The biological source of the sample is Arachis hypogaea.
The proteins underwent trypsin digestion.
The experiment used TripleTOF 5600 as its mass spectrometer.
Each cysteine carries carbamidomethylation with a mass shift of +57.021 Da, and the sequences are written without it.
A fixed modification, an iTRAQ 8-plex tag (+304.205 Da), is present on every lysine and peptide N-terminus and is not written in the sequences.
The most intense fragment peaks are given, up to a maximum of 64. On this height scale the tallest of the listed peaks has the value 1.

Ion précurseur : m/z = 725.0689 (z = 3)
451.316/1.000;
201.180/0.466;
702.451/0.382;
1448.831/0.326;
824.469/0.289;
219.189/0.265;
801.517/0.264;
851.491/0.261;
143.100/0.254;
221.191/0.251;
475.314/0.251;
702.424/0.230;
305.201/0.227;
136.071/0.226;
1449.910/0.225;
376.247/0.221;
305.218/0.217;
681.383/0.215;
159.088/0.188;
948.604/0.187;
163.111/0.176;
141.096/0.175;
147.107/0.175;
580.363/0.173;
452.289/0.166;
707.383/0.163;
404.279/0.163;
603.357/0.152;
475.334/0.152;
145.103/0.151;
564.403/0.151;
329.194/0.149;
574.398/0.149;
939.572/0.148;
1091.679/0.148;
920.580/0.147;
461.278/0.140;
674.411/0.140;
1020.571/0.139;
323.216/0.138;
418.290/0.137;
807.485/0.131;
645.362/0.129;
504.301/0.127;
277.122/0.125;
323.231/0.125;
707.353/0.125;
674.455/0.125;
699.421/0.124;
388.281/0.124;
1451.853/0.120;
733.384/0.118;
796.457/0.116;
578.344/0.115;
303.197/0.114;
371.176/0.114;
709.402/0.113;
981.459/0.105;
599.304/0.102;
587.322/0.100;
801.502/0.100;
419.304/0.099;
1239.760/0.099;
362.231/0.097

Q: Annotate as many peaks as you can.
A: 451.316 y(1) +K; 681.383 y(3) +DN[Deamidated]; 851.491 y(5) +GI; 376.247 b(1) +A; 475.314 b(2) +V; 574.398 b(3) +V; 702.451 b(4) +Q; 801.517 b(5) +V; 948.604 b(6) +F; 674.455 a(4)

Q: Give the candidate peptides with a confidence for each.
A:
1) AVVQVFEGTSGIDN[Deamidated]K [fairly high, 95%]